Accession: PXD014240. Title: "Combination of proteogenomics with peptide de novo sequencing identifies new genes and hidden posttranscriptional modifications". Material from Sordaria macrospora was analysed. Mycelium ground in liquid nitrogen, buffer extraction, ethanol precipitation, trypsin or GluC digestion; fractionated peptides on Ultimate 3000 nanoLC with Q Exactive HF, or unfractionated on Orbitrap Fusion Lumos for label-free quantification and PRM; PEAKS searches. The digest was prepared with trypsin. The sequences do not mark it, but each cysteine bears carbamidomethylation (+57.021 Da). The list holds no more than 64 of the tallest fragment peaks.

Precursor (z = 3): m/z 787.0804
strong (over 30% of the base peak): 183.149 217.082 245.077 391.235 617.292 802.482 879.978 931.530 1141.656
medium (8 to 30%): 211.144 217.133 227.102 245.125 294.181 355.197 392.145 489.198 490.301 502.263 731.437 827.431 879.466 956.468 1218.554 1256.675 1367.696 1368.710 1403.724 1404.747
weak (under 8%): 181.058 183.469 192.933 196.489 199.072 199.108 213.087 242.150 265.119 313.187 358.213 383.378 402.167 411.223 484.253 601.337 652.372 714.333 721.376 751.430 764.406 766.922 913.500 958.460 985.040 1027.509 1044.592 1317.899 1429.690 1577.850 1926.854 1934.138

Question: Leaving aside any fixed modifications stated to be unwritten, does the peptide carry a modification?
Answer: No, there is none to report.

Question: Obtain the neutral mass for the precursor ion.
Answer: 2358.219 Da, which is the difference m/z − 1.00728 multiplied by 3.

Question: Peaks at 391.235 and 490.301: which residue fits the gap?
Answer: The step is 99.066; valine (V) has residue mass 99.068 and matches it.

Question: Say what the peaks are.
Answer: y_2+ at 294.181, y_3+ at 391.235, y_4+ at 490.301, y_6+ at 731.437, y_7+ at 802.482, y_8+ at 931.530, y_9+ at 1044.592, y_10+ at 1141.656, y_11+ at 1256.675, y_15++ at 879.466, b_2+ at 245.077, b_3+ at 392.145, b_4+ at 489.198, b_8+ at 956.468, b_10+ at 1218.554, y_5-NH3+ at 601.337, y_8-H2O+ at 913.500, a_2+ at 217.082, internal PI-CO at 183.149, internal PE-CO at 199.108, internal PI at 211.144, internal DP at 213.087, internal PE at 227.102, internal LQ at 242.150, internal ALQ at 313.187, internal PEK at 355.197, internal FPI at 358.213, internal PLEA at 411.223, internal PEKF at 502.263, internal PEKFD at 617.292

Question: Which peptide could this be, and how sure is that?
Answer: DEFPIPEKFDPLEALQVPFK
Posterior probability: 0.99